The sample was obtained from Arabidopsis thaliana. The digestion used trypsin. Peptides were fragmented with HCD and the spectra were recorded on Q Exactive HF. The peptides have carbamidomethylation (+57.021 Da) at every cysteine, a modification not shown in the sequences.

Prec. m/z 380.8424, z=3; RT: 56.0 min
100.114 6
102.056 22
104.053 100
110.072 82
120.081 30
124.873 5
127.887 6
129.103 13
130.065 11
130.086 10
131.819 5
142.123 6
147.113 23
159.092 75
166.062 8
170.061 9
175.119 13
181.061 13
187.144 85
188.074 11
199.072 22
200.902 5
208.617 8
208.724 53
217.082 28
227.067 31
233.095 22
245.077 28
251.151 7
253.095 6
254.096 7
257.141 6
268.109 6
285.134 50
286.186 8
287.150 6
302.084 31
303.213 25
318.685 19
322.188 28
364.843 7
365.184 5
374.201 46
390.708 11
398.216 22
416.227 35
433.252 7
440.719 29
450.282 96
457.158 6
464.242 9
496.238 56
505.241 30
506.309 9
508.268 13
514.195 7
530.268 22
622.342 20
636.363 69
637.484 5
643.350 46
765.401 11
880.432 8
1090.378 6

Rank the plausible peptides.
MEDEWFRK
Reliability: confident, 99%

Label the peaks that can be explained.
y1 at 147.113; y2 at 303.213; y3 at 450.282; y4 at 636.363; y4^2 at 318.685; y5 at 765.401; y6 at 880.432; y6^2 at 440.719; y7^2 at 505.241; y1-18 at 129.103; y1-17 at 130.086; y2-17 at 286.186; y3-17 at 433.252; y5-18^2 at 374.201; y7-18^2 at 496.238; a2 at 233.095; internal ED-28 at 217.082; internal ED-18 at 227.067; internal ED at 245.077; imm. E at 102.056; imm. M at 104.053; imm. F at 120.081; imm. W at 159.092

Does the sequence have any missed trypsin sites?
1 found, after R7.

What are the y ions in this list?
y1, y2, y3, y4, y5, y6 and y7.

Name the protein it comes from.
Eukaryotic translation initiation factor isoform 4G-2 (EIF(ISO)4G2, O82233), residues 706 to 713 (other genes whose proteins hold it: 1).